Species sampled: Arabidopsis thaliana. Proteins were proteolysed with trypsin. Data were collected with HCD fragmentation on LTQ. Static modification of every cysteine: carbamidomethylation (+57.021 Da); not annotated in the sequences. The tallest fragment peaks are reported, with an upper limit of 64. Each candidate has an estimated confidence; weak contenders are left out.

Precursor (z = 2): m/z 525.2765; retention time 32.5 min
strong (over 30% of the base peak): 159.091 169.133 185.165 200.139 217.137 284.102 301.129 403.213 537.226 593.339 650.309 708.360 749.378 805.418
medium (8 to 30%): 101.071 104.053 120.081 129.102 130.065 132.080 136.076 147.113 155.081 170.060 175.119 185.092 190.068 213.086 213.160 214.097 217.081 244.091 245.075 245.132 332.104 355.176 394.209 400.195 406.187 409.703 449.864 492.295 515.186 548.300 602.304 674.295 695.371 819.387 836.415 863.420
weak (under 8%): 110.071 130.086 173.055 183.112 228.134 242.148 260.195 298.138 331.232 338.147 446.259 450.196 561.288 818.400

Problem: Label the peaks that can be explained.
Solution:
y1 +R	175.12
y4 +GFI	492.30
y5 +T	593.34
y6 +D	708.36
y7 +P	805.42
y7 2+	403.21
b2 +IM	245.13
y7-H2O 2+	394.21
a2	217.14
imm(M)	104.05
imm(F)	120.08

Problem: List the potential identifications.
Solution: IMPDTGFIR - 99%
Likely also present: WNVIMACR [z=2] - b2 301.13, b3 400.20, y3 406.19, y4 537.23, y5 650.31, y6 749.38, y7 863.42